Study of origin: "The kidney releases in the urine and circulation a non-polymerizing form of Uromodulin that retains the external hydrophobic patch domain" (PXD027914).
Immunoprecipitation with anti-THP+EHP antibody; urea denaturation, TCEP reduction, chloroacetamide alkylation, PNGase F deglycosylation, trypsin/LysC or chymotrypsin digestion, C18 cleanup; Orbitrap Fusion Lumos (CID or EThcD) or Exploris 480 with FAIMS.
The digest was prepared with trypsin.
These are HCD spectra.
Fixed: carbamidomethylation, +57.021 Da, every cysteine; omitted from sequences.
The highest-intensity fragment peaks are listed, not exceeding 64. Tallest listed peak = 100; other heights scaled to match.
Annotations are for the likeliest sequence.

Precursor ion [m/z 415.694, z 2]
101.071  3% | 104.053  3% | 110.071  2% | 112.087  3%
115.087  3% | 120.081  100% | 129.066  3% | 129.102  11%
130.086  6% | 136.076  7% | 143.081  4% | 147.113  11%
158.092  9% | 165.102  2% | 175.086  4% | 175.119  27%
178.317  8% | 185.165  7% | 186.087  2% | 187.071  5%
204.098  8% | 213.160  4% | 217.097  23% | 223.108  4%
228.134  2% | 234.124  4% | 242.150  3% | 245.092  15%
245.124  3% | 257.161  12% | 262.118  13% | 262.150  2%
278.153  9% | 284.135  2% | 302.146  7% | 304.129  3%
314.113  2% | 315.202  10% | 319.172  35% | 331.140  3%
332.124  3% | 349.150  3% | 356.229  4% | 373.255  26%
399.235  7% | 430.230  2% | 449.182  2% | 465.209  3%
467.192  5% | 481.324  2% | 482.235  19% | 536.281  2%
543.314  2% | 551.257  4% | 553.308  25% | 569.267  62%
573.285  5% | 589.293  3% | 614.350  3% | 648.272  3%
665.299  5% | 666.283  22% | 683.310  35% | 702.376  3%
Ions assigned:
175.12,y1
262.15,y2
319.17,y3
482.24,y4
569.27,y5
683.31,y6
262.12,b2
349.15,b3
158.09,y1-NH3
245.12,y2-NH3
302.15,y3-NH3
465.21,y4-NH3
551.26,y5-H2O
665.30,y6-H2O
666.28,y6-NH3
245.09,b2-NH3
331.14,b3-H2O
332.12,b3-NH3
234.12,a2
112.09,imm R-NH3
120.08,imm F
136.08,imm Y
Proposed sequence: FNSYGSR - firm, 99%
Modifications: none
Formula: C36H51N11O12
Calculated monoisotopic mass: 829.3719 Da
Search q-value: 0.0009
Observed mass: 829.373 Da
Specificity: one end was not made by the enzyme